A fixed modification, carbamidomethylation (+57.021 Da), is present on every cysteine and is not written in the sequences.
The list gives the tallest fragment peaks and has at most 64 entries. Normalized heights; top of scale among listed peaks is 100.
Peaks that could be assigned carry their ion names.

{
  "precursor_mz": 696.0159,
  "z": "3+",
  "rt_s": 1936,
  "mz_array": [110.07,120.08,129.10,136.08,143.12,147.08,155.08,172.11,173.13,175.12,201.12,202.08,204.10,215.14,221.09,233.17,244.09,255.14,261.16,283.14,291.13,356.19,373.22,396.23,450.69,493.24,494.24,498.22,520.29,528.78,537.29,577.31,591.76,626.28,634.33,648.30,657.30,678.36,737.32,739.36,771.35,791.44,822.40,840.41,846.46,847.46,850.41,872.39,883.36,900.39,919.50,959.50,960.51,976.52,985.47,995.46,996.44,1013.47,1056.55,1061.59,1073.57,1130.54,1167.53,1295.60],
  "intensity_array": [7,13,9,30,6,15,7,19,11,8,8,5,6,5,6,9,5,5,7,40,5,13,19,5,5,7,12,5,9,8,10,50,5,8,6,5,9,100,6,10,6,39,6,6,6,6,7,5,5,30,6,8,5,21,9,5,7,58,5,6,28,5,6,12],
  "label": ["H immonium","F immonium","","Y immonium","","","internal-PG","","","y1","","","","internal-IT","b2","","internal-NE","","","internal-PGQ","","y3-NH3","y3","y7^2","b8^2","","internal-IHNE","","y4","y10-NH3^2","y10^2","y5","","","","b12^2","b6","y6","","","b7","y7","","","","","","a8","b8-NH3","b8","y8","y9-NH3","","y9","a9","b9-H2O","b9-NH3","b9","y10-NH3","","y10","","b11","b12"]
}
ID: YGADIHNELPGQITGFPTR 99%
Modifications: none
Formula: C93H140N26O29
Intensity explained: 76%
Protein: Histone demethylase JHD2 (JHD2, P47156)

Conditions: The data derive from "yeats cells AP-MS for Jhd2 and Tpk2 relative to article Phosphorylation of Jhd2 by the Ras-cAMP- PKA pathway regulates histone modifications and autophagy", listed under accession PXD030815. Organism: Saccharomyces cerevisiae. Recorded for this sample: material: affinity-purified protein complexes from cell lysate; medium: YPD rich medium; time: grown to OD600 1.0; extract: anti-FLAG or IgG bead affinity purification, on-bead trypsin digest. The peptides result from digestion with trypsin. MS/MS on Q Exactive HF, fragmentation by HCD.